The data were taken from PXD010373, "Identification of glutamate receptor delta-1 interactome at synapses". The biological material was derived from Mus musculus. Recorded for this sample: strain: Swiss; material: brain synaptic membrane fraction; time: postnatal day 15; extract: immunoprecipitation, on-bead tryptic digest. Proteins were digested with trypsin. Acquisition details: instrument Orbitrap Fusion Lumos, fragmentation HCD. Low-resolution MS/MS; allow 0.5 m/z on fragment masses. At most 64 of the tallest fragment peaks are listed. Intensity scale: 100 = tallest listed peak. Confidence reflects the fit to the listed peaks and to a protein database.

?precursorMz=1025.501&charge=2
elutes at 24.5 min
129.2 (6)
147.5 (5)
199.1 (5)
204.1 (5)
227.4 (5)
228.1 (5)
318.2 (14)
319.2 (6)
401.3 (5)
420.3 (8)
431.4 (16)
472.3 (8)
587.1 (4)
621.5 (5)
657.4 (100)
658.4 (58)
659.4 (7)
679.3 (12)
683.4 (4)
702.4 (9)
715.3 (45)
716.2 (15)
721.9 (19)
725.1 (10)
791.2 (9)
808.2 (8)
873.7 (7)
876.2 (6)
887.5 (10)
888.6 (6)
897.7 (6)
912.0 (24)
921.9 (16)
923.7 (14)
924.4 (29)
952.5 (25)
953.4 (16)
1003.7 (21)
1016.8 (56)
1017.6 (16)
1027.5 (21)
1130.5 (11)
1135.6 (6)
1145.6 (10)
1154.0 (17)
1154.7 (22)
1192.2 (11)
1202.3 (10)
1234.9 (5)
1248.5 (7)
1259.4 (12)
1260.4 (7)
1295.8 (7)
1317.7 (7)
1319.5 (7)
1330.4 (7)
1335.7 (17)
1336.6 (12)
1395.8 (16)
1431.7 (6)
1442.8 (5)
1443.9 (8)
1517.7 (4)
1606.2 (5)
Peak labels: 420.3 [y_4], 715.3 [y_7], 1130.5 [y_11], 1259.4 [y_12], 1330.4 [y_13], 1431.7 [y_14], 912.0 [y_17^2], 228.1 [b_2], 472.3 [b_4], 791.2 [b_7], 1248.5 [b_11], 1335.7 [b_12], 952.5 [b_18^2], 129.2 [y_1-H2O], 621.5 [y_12-H2O^2], 702.4 [b_6-H2O], 1317.7 [b_12-H2O], 1016.8 [p-H2O^2], 716.2 [y_7 M+1], 1260.4 [y_12 M+1], 1336.6 [b_12 M+1]
Matches: {"VKDEFTAEKEASPPTSADK": "secure"}
Modified residues: none; Chemical formula: C88H140N22O34; Calculated monoisotopic mass: 2048.9902 Da; Bonds covered: 10 of 18; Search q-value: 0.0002; From protein: Microtubule-associated protein 2 (Map2, P20357); Position in protein: 927-945; Species: Mus musculus; Neutral mass: 2048.987 Da; Residues whose order the peaks leave open: V1-K2, D3-E4, K9-A11, P13-T15, S16-D18